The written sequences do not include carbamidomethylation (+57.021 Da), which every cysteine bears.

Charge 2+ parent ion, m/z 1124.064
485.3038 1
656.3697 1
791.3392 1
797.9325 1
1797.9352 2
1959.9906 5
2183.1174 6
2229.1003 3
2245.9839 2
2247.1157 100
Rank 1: HFSTFGNLSTPAAIM[+15.9949]GNPAVAK [uncertain, 60%] or none of these [uncertain, 40%]
Neutral mass: 2246.113 Da
Explained peaks:
485.3038  y5
656.3697  y7
791.3392  b7
2247.1157  prec

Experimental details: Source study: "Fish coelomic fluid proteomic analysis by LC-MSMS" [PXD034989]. The proteins underwent trypsin digestion. Tandem mass spectra were obtained on timsTOF Pro.